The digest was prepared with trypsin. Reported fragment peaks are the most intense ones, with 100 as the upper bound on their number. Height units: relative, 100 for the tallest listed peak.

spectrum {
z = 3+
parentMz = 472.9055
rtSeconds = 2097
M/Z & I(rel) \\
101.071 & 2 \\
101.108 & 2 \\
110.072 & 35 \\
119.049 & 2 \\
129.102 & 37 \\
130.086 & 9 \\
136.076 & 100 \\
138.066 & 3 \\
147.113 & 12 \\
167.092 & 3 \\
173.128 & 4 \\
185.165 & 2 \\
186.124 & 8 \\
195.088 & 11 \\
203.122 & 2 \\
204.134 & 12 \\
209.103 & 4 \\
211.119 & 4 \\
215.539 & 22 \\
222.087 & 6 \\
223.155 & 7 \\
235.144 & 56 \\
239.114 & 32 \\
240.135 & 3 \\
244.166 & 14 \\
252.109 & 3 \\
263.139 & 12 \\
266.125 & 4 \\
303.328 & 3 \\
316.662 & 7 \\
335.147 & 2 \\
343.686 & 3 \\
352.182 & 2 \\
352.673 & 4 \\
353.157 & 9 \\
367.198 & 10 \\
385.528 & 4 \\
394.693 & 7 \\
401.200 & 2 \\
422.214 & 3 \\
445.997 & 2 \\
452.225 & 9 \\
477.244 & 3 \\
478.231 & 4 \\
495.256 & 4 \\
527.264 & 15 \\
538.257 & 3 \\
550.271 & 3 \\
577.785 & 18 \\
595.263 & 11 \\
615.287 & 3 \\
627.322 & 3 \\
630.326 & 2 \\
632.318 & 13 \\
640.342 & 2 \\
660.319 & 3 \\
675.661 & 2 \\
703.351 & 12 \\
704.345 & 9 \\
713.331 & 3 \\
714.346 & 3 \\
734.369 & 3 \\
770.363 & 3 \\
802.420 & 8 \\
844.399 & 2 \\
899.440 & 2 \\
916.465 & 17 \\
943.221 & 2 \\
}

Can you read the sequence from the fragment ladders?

Neutral mass 1415.695 Da (precursor m/z 472.9055, 3+).

y ladder, starting at 19.018 for water plus a proton, read from the C-terminus:
y1 147.113: +128.095 = K
y2 204.134: +57.021 = G
y3 367.198: +163.064 = Y
y4 495.256: +128.058 = Q
y5 632.318: +137.062 = H
y6 703.351: +71.033 = A
y7 802.420: +99.069 = V
y8 916.465: +114.045 = N
Subtracting the last y ion from MH+: 500.24 = an unresolved gap

Take a proton (1.007) as the start and read the b series from the N-terminus:
b2 263.139: +262.132 = a gap, perhaps V + Y
b 615.287: +352.148 = an unresolved gap

Across the two ladders, b 263.139 to the complement of y 916.465: 238.11 = a gap, perhaps H + T

What the steps support is <262.132><238.11>NVAHQYGK; they leave the rest open.

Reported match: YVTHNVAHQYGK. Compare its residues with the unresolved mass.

Gap 262.132 -> YV (262.132)
Gap 238.11 -> TH (238.107)
The peptide's calculated mass is 1415.695 Da.

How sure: 99%
Assignments: 147.113 [y_1], 204.134 [y_2], 367.198 [y_3], 495.256 [y_4], 632.318 [y_5], 316.662 [y_5++], 703.351 [y_6], 352.182 [y_6++], 802.420 [y_7], 916.465 [y_8], 527.264 [y_9++], 577.785 [y_10++], 385.528 [y_10+++], 627.322 [y_11++], 263.139 [b_2], 615.287 [b_5], 129.102 [y_1-H2O], 130.086 [y_1-NH3], 186.124 [y_2-H2O], 477.244 [y_4-H2O], 478.231 [y_4-NH3], 899.440 [y_8-NH3], 235.144 [a_2], 209.103 [int. AH], 211.119 [int. TH-CO], 239.114 [int. TH], 252.109 [int. HN], 266.125 [int. HQ], 335.147 [int. THN-H2O], 353.157 [int. THN], 422.214 [int. HNVA], 452.225 [int. VTHN], 101.071 [immonium Q], 101.108 [immonium K], 110.072 [immonium H], 136.076 [immonium Y]